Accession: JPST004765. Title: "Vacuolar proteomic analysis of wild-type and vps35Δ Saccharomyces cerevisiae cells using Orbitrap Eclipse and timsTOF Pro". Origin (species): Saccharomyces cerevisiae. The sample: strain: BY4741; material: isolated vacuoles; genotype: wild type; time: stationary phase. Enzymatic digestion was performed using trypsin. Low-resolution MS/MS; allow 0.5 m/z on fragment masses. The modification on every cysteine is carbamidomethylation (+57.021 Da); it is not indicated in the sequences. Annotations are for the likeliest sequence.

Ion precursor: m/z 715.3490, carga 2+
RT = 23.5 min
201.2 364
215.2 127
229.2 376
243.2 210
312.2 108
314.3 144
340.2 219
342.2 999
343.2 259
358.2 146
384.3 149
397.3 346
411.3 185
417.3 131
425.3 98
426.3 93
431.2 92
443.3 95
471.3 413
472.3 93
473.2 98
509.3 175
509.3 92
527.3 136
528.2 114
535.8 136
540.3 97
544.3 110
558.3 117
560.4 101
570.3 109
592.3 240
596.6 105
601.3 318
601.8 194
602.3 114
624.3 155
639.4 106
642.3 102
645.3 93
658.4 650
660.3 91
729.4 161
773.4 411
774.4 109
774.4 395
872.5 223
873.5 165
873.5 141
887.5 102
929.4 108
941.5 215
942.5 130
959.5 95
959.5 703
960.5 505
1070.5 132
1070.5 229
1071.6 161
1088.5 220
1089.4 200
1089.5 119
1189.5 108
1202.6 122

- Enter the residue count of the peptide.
  Residues: 13.

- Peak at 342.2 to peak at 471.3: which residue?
  Delta = 129.1; match: glutamate (E) (residue mass 129.0).

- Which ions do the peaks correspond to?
  340.2 y3 +HAL, 397.3 y4 +G, 544.3 y5 +F, 658.4 y6 +N, 773.4 y7 +D, 872.5 y8 +V, 959.5 y9 +S, 1088.5 y10 +E, 601.3 y11^2 +L, 229.2 b2 +DL, 342.2 b3 +L, 471.3 b4 +E, 558.3 b5 +S, 941.5 y9-18, 1070.5 y10-18, 540.3 b5-18, 639.4 b6-18, 201.2 a2, 314.3 a3, 443.3 a4, 472.3 b4+i, 774.4 y7+i, 960.5 y9+i

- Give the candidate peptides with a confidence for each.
  DLLESVDNFGHAL
Probability: 99%

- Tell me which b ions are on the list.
  b2, b3, b4 and b5.